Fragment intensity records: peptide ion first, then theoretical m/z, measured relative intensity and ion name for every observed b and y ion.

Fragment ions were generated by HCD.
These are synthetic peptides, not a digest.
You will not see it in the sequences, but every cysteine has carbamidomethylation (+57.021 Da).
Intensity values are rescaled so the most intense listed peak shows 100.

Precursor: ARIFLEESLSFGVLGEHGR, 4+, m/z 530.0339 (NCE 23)
175.12,0.75 = y1
232.14,0.66 = y2
301.19,1.06 = b5(2+)
324.51,1.04 = y9(3+)
334.68,2.33 = y6(2+)
353.52,0.66 = y10(3+)
365.72,3.32 = b6(2+)
369.20,2.25 = y3
384.21,1.01 = y7(2+)
412.72,15.65 = y8(2+)
420.22,0.87 = y12(3+)
430.24,4.93 = b7(2+)
473.75,8.54 = b8(2+)
486.26,20.86 = y9(2+)
488.30,7.68 = b4
498.24,0.82 = y4
506.25,0.58 = y14(3+)
529.77,100.00 = y10(2+)
555.26,9.66 = y5
573.81,2.75 = b10(2+)
586.31,10.88 = y11(2+)
601.38,12.54 = b5
629.83,20.01 = y12(2+)
668.35,11.53 = y6
694.35,14.06 = y13(2+)
730.42,12.51 = b6
758.87,3.32 = y14(2+)
824.44,3.99 = y8
859.47,5.81 = b7
946.50,10.21 = b8
1059.58,0.87 = b9

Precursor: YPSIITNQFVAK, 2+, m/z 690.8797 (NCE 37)
147.11,34.28 = y1
218.15,62.11 = y2
261.12,60.06 = b2
317.22,32.01 = y3
348.16,52.54 = b3
461.24,12.60 = b4
464.29,47.83 = y4
574.32,14.49 = b5
592.35,16.76 = y5
609.35,3.17 = y11(2+)
675.37,3.03 = b6
706.39,34.55 = y6
789.41,7.52 = b7
807.44,100.00 = y7
917.47,9.15 = b8
920.52,94.29 = y8
1033.60,30.20 = y9
1120.64,62.30 = y10
1217.69,9.76 = y11

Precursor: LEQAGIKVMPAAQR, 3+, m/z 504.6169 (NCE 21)
175.12,4.05 = y1
243.13,34.52 = b2
271.66,35.35 = y5(2+)
371.19,13.26 = b3
374.21,3.45 = y3
420.25,14.32 = b8(2+)
445.25,3.31 = y4
450.76,4.38 = y8(2+)
485.77,10.70 = b9(2+)
499.25,62.84 = b5
535.81,27.69 = y10(2+)
542.30,83.35 = y5
571.33,37.72 = y11(2+)
612.34,5.36 = b6
635.36,100.00 = y12(2+)
673.35,3.91 = y6
699.88,48.24 = y13(2+)
740.43,4.37 = b7
839.50,14.33 = b8
970.54,11.10 = b9

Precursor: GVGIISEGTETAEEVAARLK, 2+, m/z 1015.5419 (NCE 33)
147.11,7.34 = y1
157.10,11.90 = b2
214.12,63.87 = b3
260.20,7.92 = y2
327.20,100.00 = b4
416.30,10.80 = y3
440.29,18.80 = b5
487.34,17.94 = y4
558.37,39.26 = y5
656.36,8.18 = b7
657.44,25.00 = y6
687.86,2.88 = y13(2+)
752.39,2.82 = y14(2+)
786.48,28.74 = y7
795.90,24.17 = y15(2+)
852.44,23.16 = y16(2+)
908.99,3.09 = y17(2+)
915.53,18.19 = y8
937.50,17.85 = y18(2+)
986.56,34.38 = y9
1087.61,47.09 = y10
1216.65,32.59 = y11
1317.70,22.64 = y12
1374.72,79.49 = y13
1503.76,23.82 = y14
1590.80,53.71 = y15
1703.88,16.33 = y16

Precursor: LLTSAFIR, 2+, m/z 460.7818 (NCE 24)
175.12,2.01 = y1
227.18,28.37 = b2
288.20,1.02 = y2
297.17,0.45 = y5(2+)
328.22,3.92 = b3
347.70,3.49 = y6(2+)
404.24,0.92 = y7(2+)
435.27,5.03 = y3
506.31,7.46 = y4
593.34,18.33 = y5
694.39,100.00 = y6
807.47,9.70 = y7